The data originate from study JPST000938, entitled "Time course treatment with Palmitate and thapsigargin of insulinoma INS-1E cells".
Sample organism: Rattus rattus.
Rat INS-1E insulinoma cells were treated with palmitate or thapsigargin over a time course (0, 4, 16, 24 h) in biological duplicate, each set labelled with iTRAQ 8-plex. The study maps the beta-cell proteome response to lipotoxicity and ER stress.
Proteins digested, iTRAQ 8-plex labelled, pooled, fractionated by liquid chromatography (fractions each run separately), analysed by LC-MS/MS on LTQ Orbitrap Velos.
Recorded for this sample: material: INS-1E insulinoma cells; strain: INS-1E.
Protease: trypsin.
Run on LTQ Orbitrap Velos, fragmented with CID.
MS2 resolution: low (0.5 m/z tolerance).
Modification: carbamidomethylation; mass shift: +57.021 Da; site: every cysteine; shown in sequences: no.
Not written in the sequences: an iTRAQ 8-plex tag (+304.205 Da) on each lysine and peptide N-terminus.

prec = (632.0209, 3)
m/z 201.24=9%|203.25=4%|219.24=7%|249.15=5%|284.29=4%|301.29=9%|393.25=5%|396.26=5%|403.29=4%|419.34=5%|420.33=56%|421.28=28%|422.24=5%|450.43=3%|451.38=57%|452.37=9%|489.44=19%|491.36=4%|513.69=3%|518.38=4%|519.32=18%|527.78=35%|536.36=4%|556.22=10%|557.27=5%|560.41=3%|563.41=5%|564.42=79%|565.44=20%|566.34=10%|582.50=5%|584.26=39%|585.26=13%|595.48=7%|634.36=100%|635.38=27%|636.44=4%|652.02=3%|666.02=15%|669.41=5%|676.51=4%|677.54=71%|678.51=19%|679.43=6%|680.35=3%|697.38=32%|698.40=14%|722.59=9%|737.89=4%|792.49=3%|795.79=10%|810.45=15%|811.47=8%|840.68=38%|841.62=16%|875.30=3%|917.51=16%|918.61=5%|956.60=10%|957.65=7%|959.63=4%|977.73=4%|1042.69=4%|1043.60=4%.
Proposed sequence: DVDPGEHYIIK, 99%
Modified residues: only the fixed ones
Molecular formula: C72[13C]14H136N20[15N]2O25
Theoretical neutral mass: 1893.0457 Da
Error: -2.6 ppm
Cleavages seen: 9 of 10
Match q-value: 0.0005
Observed mass: 1893.041 Da
Residues the ladder does not order: G5-E6
Assignments:
420.33	b1
451.38	y1
452.37	y1 M+1
489.44	y5^2
491.36	a2
519.32	b2
527.78	b7^2
564.42	y2
565.44	y2 M+1
582.50	y7^2
634.36	b3
635.38	b3 M+1
666.02	b9^2
677.54	y3
678.51	y3 M+1
722.59	b10^2
737.89	y10^2
840.68	y4
841.62	y4 M+1
917.51	b6
918.61	b6 M+1
977.73	y5